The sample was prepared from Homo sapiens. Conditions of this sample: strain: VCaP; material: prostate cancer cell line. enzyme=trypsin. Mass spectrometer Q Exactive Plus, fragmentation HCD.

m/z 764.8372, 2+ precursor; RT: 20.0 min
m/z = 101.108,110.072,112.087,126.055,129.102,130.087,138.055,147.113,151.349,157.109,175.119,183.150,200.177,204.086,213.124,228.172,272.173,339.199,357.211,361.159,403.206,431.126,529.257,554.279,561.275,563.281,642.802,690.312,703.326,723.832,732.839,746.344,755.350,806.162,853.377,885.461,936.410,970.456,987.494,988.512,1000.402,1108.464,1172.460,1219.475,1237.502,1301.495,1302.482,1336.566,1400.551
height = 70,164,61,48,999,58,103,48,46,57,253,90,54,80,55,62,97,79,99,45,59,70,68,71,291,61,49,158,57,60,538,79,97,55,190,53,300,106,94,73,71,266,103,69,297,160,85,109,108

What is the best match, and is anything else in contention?
KVEGDM(ox)YESANNR, probability 0.99

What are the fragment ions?
a1: 101.108
immonium R-NH3: 112.087
y1-H2O: 157.109
y1: 175.119
a2: 200.177
b2: 228.172
b3-H2O: 339.199
b3: 357.211
y3: 403.206
b5: 529.257
y5: 561.275
y6: 690.312
precursor-CH4SO^2: 732.839
y7: 853.377
y8-CH4SO: 936.410
y8: 1000.402
b10-H2O: 1108.464
y10: 1172.460
y11-CH4SO: 1237.502
y11: 1301.495
b12-H2O: 1336.566
y12: 1400.551

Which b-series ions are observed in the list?
b2, b3 and b5.